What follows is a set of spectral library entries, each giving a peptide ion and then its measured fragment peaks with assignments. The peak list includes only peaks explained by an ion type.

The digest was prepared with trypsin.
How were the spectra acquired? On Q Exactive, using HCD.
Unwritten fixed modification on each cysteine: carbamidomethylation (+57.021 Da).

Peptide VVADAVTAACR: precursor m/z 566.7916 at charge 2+
143.12 4 VA-CO internal
171.11 5 VA internal
171.15 100 a2
175.12 11 y1
187.07 3 AD internal
199.14 61 b2
201.12 2 VT internal
258.11 8 ADA internal
270.18 11 b3
286.14 9 VAD internal
335.15 3 y2
357.18 16 VADA internal
385.21 9 b4
406.18 9 y3
428.25 5 a5
456.24 13 b5
477.22 16 y4
555.31 2 b6
578.27 58 y5
677.34 31 y6
748.37 24 y7
863.40 27 y8
934.44 91 y9
1033.50 6 y10
Probability: 99%

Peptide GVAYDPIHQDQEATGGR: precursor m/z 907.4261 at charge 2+
129.10 5 a2
136.08 5 immonium Y
157.10 10 b2
175.12 3 y1
207.11 3 AY-CO internal
228.13 18 b3
235.11 2 AY internal
289.16 6 y3
348.20 3 PIH internal
350.13 13 AYD internal
363.20 4 a4
390.21 6 y4
391.20 3 b4
461.25 9 y5
488.21 2 b5-H2O
506.22 10 b5
549.75 22 y10++
590.29 3 y6
603.27 2 b6
645.81 4 y12-H2O++
646.31 5 y12-NH3++
654.81 100 y12++
712.33 18 y13++
716.36 9 b7
718.34 15 y7
793.86 19 y14++
825.42 3 a8
829.38 24 y15++
833.37 14 y8
853.42 12 b8
878.91 2 y16++
898.42 12 prec-H2O++
898.91 18 prec-NH3++
944.41 3 y9-NH3
961.43 26 y9
981.47 6 b9
1096.50 9 b10
1098.49 35 y10
1211.57 5 y11
1308.62 41 y12
1353.60 5 b12
1423.64 14 y13
Probability: 99%

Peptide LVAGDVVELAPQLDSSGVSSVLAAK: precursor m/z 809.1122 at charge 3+
185.16 32 a2
201.12 25 y2-NH3
213.16 28 b2
218.15 17 y2
226.12 66 PQ internal
289.19 19 y3
339.20 17 PQL internal
402.27 16 y4
454.23 50 PQLD internal
456.24 19 b5
541.26 28 PQLDS internal
555.31 24 b6
588.37 20 y6
654.38 15 b7
675.40 51 y7
720.89 13 y15-H2O++
721.38 24 y15-NH3++
729.89 100 y15++
765.41 19 y16++
774.47 22 y8
783.42 28 b8
831.49 69 y9
896.50 28 b9
918.52 38 y10
967.54 52 b10
1005.55 52 y11
1120.58 72 y12
1233.66 39 y13
1458.77 31 y15
Probability: 99%

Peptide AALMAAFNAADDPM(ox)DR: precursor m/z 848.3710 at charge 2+
120.08 45 immonium F
175.12 100 y1
256.16 77 b3
387.20 27 b4
458.24 34 b5
470.23 34 y4-CH4SO
529.28 33 b6
534.23 98 y4
649.25 32 y5
835.32 45 y7
932.46 30 b10
956.40 27 y9-CH4SO
1020.39 60 y9
1167.47 67 y10
1238.51 50 y11
1309.54 49 y12
Probability: 99%